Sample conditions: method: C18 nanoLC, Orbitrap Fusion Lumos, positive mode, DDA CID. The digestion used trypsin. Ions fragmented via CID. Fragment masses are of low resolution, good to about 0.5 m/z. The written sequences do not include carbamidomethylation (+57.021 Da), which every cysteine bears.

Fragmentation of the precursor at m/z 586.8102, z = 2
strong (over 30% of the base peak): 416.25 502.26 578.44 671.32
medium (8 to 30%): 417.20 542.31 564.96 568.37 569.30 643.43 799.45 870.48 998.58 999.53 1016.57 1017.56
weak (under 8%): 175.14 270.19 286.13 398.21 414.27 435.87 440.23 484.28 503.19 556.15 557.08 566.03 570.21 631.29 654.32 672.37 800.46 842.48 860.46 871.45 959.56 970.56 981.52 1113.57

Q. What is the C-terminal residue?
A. Arginine, symbol R.

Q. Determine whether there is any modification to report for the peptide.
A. No reportable modification.

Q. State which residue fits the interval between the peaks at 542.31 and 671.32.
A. For a gap of 129.01, the match is glutamate (E), with residue mass 129.04.

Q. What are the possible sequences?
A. RGVTQEQAQR 99%

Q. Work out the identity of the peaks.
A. y1 = 175.14, y2-NH3 = 286.13, b4 = 414.27, b8++ = 435.87, y4-H2O = 484.28, y4 = 502.26, y4 isotope = 503.19, b5 = 542.31, y5 = 631.29, a6 = 643.43, b6-NH3 = 654.32, b6 = 671.32, b6 isotope = 672.37, b7 = 799.45, b7 isotope = 800.46, y7 = 860.46, b8 = 870.48, b8 isotope = 871.45, y8 = 959.56, a9 = 970.56, b9-NH3 = 981.52, b9 = 998.58, y9 = 1016.57, y9 isotope = 1017.56

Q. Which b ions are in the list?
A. b4, b5, b6, b7, b8 and b9.

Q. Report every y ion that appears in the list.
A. y1, y4, y5, y7, y8 and y9.

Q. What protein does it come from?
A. NADP-dependent malic enzyme (maeB, P76558), residues 521 to 530.

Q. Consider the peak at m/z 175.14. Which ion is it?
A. The annotation at m/z 175.14 is y1, which stands for the last residue (R), charge 1+.